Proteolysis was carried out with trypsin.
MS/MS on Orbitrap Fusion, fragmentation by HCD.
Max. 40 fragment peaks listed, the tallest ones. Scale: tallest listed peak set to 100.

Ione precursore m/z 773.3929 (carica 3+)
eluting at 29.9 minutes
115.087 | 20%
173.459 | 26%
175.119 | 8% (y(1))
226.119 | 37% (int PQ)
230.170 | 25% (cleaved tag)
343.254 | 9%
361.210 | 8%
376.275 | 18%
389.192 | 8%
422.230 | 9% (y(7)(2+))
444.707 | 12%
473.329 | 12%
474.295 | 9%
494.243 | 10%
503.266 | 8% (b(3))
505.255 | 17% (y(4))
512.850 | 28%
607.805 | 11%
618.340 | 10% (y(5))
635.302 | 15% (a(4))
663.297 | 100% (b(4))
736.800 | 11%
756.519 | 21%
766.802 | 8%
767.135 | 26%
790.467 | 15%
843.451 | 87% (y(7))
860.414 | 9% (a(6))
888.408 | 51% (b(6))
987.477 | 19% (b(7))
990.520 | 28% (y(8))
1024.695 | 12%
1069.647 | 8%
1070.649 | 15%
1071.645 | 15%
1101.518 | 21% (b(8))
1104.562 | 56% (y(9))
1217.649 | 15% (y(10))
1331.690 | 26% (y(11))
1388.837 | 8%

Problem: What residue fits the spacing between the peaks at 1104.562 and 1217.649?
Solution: The peaks are 113.087 apart, matching leucine or isoleucine (L/I) with residue mass 113.084.

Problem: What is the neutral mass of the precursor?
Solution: It comes to 2317.157 Da, via (m/z − 1.00728) × 3.

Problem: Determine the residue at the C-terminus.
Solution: Arginine (R)

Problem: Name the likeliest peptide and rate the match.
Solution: [TMT6plex]-EGSC[Carbamidomethyl]PQVNINFPQLGLC[Carbamidomethyl]R
ID confidence: 99%
Also possible: none found

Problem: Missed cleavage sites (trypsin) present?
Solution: Count: 0.

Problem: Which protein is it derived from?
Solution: WAP four-disulfide core domain protein 2 (WFDC2, Q14508), residues 77 to 94.

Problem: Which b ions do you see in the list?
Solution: b3, b4, b6, b7 and b8.

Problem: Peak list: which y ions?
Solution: y1, y4, y5, y7, y8, y9, y10 and y11.